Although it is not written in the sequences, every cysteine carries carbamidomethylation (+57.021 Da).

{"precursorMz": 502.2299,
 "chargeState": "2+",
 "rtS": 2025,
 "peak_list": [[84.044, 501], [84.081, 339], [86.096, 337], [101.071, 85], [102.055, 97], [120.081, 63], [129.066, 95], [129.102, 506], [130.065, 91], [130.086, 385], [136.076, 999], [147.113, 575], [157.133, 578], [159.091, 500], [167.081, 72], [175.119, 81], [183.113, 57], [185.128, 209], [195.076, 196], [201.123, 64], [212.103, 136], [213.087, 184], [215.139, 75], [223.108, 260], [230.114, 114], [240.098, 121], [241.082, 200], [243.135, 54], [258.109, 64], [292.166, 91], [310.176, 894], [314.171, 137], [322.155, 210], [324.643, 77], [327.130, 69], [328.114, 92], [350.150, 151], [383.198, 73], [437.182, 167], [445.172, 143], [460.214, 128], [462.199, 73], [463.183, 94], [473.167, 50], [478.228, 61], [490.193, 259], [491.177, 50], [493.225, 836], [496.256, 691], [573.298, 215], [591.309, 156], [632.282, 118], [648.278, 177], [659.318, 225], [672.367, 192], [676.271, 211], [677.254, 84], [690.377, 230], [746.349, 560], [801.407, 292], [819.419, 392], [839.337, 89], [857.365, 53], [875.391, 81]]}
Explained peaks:
147.113	y1
310.176	y2
496.256	y3
659.318	y4
746.349	y5
875.391	y6
258.109	b2
129.102	y1-H2O
130.086	y1-NH3
292.166	y2-H2O
240.098	b2-H2O
241.082	b2-NH3
327.130	b3-H2O
328.114	b3-NH3
490.193	b4-H2O
491.177	b4-NH3
676.271	b5-H2O
677.254	b5-NH3
839.337	b6-H2O
101.071	a1
230.114	a2
493.225	p-H2O²⁺
322.155	internal YW-CO
350.150	internal YW
437.182	internal SYW
84.044	E-H2O immonium
84.081	K-NH3 immonium
102.055	E immonium
136.076	Y immonium
159.091	W immonium
Peptide: QESYWYK - almost certain, 99%
Precursor mass error: +0.5 ppm | Explained intensity: 64% | Bond coverage: 6 of 6 | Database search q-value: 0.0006 | Source protein: Uncharacterized protein (KIW84_061780, A0A9D4W584) | Residues: 94-100 | Precursor neutral mass: 1002.445 Da

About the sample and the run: Biological source: Lathyrus oleraceus. Cleavage enzyme: trypsin. Acquisition instrument: Orbitrap Eclipse.